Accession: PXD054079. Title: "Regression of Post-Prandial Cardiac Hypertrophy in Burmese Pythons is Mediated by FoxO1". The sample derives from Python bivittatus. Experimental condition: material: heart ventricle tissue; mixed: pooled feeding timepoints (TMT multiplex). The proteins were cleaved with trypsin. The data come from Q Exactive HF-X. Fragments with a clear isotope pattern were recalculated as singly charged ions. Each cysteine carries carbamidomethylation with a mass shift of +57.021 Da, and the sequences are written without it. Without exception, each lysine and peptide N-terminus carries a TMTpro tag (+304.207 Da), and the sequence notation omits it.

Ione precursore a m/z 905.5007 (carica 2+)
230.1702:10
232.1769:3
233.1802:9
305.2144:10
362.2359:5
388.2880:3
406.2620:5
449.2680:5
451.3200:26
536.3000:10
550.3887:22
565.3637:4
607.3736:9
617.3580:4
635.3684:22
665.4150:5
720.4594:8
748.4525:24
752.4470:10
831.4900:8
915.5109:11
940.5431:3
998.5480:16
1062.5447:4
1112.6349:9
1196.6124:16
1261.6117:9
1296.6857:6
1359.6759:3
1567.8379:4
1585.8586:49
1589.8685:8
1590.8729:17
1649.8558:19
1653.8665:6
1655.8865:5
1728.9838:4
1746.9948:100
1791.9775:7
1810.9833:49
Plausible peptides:
- GSSVIM[Oxidation]YSDVK (confident, 99%)
Precursor error: +1.6 ppm
Share of listed intensity explained: 40%
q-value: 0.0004
Observed mass: 1808.987 Da
Assignments: y1 +K = 451.3200, y2 +V = 550.3887, y3 +D = 665.4150, y4 +S = 752.4470, y5 +Y = 915.5109, y6 +M[Oxidation] = 1062.5447, b1 +G = 362.2359, b2 +S = 449.2680, b3 +S = 536.3000, b4 +V = 635.3684, b5 +I = 748.4525, b10 = 1359.6759, y6-CH4SO = 998.5480, b4-H2O = 617.3580, b6-CH4SO = 831.4900, b9-CH4SO = 1196.6124, a4 = 607.3736, a5 = 720.4594, cleaved tag = 305.2144